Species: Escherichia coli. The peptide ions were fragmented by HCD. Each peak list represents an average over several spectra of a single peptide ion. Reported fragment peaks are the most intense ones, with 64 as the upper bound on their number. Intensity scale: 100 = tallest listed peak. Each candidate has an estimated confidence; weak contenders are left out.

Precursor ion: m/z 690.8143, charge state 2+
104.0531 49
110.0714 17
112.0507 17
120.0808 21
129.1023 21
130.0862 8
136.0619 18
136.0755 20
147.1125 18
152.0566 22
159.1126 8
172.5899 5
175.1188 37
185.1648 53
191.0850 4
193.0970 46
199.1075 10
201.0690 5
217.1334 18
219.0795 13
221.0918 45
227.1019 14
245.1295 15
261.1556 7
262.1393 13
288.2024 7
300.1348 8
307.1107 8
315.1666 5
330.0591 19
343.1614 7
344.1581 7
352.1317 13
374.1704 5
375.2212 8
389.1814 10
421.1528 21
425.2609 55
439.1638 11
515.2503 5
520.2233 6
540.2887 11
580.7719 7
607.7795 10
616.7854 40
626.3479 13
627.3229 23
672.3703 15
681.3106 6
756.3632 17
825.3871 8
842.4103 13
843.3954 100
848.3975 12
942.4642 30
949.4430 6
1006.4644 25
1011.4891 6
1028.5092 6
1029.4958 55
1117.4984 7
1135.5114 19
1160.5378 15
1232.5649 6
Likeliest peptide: GYMSVSESN(deam)HLR [0.99]
Modified residues: deamidation on N9
Calculated mass: 1379.6140 Da
Bond coverage: 10 of 11
Protein match: Biofilm regulator BssR (bssR, P0AAY1)
Protein positions: 32-43
Order taken from the database: G1-Y2
Marked peaks:
104.0531 49 imm M
110.0714 17 imm H
112.0507 17 n/a
120.0808 21 n/a
129.1023 21 n/a
130.0862 8 n/a
136.0619 18 n/a
136.0755 20 imm Y
147.1125 18 n/a
152.0566 22 n/a
159.1126 8 n/a
172.5899 5 n/a
175.1188 37 y1
185.1648 53 n/a
191.0850 4 internal-MS-CO
193.0970 46 a2
199.1075 10 n/a
201.0690 5 internal-MS-H2O
217.1334 18 n/a
219.0795 13 internal-MS
221.0918 45 b2
227.1019 14 n/a
245.1295 15 n/a
261.1556 7 n/a
262.1393 13 n/a
288.2024 7 y2
300.1348 8 n/a
307.1107 8 n/a
315.1666 5 n/a
330.0591 19 n/a
343.1614 7 n/a
344.1581 7 n/a
352.1317 13 b3
374.1704 5 n/a
375.2212 8 n/a
389.1814 10 n/a
421.1528 21 b4-H2O
425.2609 55 y3
439.1638 11 b4
515.2503 5 y9++
520.2233 6 b5-H2O
540.2887 11 y4
580.7719 7 y10++
607.7795 10 n/a
616.7854 40 n/a
626.3479 13 n/a
627.3229 23 y5
672.3703 15 n/a
681.3106 6 n/a
756.3632 17 y6
825.3871 8 y7-H2O
842.4103 13 n/a
843.3954 100 y7
848.3975 12 n/a
942.4642 30 y8
949.4430 6 n/a
1006.4644 25 n/a
1011.4891 6 y9-H2O
1028.5092 6 n/a
1029.4958 55 y9
1117.4984 7 n/a
1135.5114 19 n/a
1160.5378 15 y10
1232.5649 6 n/a